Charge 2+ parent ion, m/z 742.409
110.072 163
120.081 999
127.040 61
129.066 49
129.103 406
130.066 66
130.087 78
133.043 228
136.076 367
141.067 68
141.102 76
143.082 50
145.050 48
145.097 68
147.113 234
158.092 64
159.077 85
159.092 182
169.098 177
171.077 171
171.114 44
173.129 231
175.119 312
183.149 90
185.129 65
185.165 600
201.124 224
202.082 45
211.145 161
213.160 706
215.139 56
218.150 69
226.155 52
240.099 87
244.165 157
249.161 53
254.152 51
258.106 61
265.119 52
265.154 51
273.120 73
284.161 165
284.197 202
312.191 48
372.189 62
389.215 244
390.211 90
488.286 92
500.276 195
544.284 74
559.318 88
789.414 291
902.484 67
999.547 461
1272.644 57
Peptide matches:
1. VLASNPITEAVGNAK, very strong
Modifications: none
Elemental formula: C64H110N18O22
Monoisotopic mass: 1482.8042 Da
Share of listed intensity explained: 52%
Cleavages seen: 9 of 14
Source protein: Unconventional myosin-Va (Myo5c, E9Q1F5)
Position in protein: 194-208
Protein's organism: Mus musculus
Measured neutral mass: 1482.803 Da
Explained peaks: y(1)-H2O (129.103), y(1)-NH3 (130.087), int(AS-H2O) (141.067), y(1) (147.113), int(AS) (159.077), int(AV) (171.114), int(PI-CO) (183.149), int(LA) (185.129), a(2) (185.165), y(2)-NH3 (201.124), int(SN) (202.082), int(PI) (211.145), b(2) (213.160), int(IT) (215.139), y(2) (218.150), int(ASN) (273.120), b(3) (284.197), int(PIT) (312.191), y(4)-NH3 (372.189), y(4) (389.215), y(5) (488.286), y(10)++ (500.276), y(6) (559.318), y(8) (789.414), y(10) (999.547)

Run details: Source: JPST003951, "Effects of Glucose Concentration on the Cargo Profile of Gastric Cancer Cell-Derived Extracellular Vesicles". Organism(s): Mus musculus. Cleaved with trypsin. The instrument in this experiment was Q Exactive.